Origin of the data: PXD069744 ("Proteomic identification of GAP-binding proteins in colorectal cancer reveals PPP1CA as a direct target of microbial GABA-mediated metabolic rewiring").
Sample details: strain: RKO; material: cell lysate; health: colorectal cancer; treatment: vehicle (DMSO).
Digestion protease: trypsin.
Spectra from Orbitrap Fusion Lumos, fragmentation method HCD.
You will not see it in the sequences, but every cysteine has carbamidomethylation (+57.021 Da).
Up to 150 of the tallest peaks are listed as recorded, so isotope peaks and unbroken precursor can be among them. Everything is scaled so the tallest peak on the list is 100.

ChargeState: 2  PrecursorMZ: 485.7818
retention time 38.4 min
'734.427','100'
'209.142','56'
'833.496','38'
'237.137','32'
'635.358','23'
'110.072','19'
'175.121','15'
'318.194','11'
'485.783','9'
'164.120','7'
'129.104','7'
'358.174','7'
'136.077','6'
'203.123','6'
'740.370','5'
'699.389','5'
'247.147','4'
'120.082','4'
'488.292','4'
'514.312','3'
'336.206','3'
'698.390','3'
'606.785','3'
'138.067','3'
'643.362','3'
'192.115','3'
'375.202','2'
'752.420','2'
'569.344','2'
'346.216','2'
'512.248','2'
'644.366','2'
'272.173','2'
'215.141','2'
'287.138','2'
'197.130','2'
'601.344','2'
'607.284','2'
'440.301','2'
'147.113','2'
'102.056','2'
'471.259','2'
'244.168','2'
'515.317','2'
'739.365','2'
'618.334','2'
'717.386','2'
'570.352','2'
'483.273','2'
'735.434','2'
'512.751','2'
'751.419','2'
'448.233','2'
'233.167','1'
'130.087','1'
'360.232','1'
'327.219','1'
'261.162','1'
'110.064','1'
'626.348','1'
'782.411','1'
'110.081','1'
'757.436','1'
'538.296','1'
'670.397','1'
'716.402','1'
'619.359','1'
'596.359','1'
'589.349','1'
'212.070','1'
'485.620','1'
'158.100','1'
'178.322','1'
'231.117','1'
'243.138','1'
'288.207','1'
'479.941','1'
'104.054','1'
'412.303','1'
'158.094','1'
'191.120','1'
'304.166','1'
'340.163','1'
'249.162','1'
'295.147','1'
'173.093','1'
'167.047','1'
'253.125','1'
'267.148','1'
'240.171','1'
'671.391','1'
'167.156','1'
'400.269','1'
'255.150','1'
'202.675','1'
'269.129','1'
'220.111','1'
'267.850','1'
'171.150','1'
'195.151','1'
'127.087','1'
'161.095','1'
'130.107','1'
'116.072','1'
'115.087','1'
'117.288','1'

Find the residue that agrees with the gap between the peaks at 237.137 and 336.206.
Observed difference: 99.069. Matching residue: valine (V). Residue mass: 99.068.

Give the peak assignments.
175.121 y1 +R; 304.166 y2 +Q(+0.98); 375.202 y3 +A; 488.292 y4 +I; 635.358 y5 +F; 734.427 y6 +V; 833.496 y7 +V; 237.137 b2 +HV; 336.206 b3 +V; 483.273 b4 +F; 596.359 b5 +I; 158.094 y1-NH3; 287.138 y2-NH3; 358.174 y3-NH3; 471.259 y4-NH3; 618.334 y5-NH3; 318.194 b3-H2O; 209.142 a2; 485.783 precursor++; 233.167 internal FI-CO; 247.147 internal VF; 261.162 internal FI; 346.216 internal VVF; 360.232 internal VFI; 110.072 imm(H); 120.082 imm(F); 735.434 y6 isotope

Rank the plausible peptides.
HVVFIAQ(+0.98)R
How sure: firm

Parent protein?
Small ribosomal subunit protein eS7 (RPS7, P62081), residues 91 to 98.